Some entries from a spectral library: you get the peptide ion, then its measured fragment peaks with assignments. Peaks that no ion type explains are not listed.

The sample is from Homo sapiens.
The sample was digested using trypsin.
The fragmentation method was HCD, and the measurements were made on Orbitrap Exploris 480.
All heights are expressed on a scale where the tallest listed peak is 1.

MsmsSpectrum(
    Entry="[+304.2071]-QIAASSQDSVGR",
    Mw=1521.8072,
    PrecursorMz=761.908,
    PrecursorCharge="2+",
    msms=[(418.241, 1.00, "y4"), (433.273, 0.41, "b1"), (175.119, 0.38, "y1"), (977.465, 0.19, "y10"), (1090.547, 0.19, "y11"), (546.356, 0.18, "b2"), (688.432, 0.18, "b4"), (617.393, 0.17, "b3"), (305.214, 0.14, "intact tag"), (158.092, 0.12, "y1-NH3"), (215.114, 0.11, "y2-NH3"), (405.278, 0.10, "a1"), (835.390, 0.10, "y8"), (112.087, 0.10, "R-NH3 immonium"), (906.429, 0.10, "y9"), (748.358, 0.07, "y7"), (400.230, 0.06, "y4-H2O"), (775.464, 0.06, "b5"), (331.209, 0.06, "y3"), (533.268, 0.05, "y5")]
)
Probability correct: 99%

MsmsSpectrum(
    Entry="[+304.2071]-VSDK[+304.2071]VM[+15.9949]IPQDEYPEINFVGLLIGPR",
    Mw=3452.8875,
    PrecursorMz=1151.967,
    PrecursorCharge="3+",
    msms=[(1424.828, 1.00, "y13"), (2058.064, 0.46, "y18 13C"), (642.877, 0.45, "b6(2+)"), (404.283, 0.45, "b1"), (606.342, 0.36, "b3"), (305.214, 0.35, "intact tag"), (555.363, 0.33, "y5"), (2057.070, 0.31, "y18"), (699.420, 0.29, "b7(2+)"), (1716.930, 0.28, "y15"), (1198.733, 0.27, "y11"), (725.468, 0.27, "y7"), (569.360, 0.25, "b5(2+)"), (1085.648, 0.24, "y10"), (227.103, 0.21, "int(PE)"), (519.827, 0.20, "b4(2+)"), (226.119, 0.20, "int(PQ)"), (376.289, 0.19, "a1"), (470.189, 0.19, "int(PQDE)"), (341.146, 0.18, "int(PQD)"), (199.108, 0.16, "int(PE-CO)"), (442.278, 0.16, "y4"), (329.194, 0.15, "y3"), (1587.894, 0.15, "y14"), (1137.716, 0.15, "b5"), (824.536, 0.15, "y8"), (971.603, 0.14, "y9"), (1284.755, 0.14, "b6"), (312.168, 0.13, "y3-NH3")]
)
Probability correct: 99%

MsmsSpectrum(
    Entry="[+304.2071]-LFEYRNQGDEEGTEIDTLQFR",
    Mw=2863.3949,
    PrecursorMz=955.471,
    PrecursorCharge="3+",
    msms=[(664.377, 1.00, "y5"), (175.119, 0.47, "y1"), (1437.687, 0.27, "y12"), (136.076, 0.23, "Y immonium"), (418.298, 0.21, "b1"), (1179.601, 0.21, "y10"), (714.368, 0.19, "b9(2+)"), (158.093, 0.18, "y1-NH3"), (694.409, 0.16, "b3"), (305.214, 0.15, "intact tag"), (120.081, 0.14, "F immonium"), (1086.501, 0.14, "y18(2+) 13C"), (1101.521, 0.14, "b16(2+) 13C"), (779.403, 0.13, "y6"), (892.489, 0.13, "y7"), (305.162, 0.12, "y2-NH3"), (112.087, 0.11, "R-NH3 immonium"), (565.366, 0.10, "b2"), (1609.741, 0.10, "y14"), (563.330, 0.09, "y4"), (1419.675, 0.09, "y12-H2O"), (433.219, 0.09, "y3-NH3"), (1101.017, 0.08, "b16(2+)"), (986.963, 0.08, "b14(2+)"), (450.246, 0.08, "y3"), (1308.643, 0.08, "y11"), (322.187, 0.08, "y2"), (1851.839, 0.08, "y16"), (1086.008, 0.07, "y18(2+)")]
)
Probability correct: 99%

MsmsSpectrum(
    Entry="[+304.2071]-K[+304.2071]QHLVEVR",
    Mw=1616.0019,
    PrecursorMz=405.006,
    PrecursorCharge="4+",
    msms=[(110.071, 1.00, "H immonium"), (305.214, 0.60, "intact tag"), (175.119, 0.50, "y1"), (274.187, 0.33, "y2"), (433.291, 0.32, "b2(2+)"), (502.298, 0.26, "y4"), (369.262, 0.22, "b1(2+)"), (158.092, 0.17, "y1-NH3"), (615.382, 0.17, "y5"), (403.230, 0.11, "y3"), (112.087, 0.10, "R-NH3 immonium"), (257.161, 0.08, "y2-NH3"), (229.118, 0.08, "int(VE)"), (752.441, 0.07, "y6"), (501.820, 0.06, "b3(2+)"), (201.123, 0.05, "int(VE-CO)")]
)
Probability correct: 99%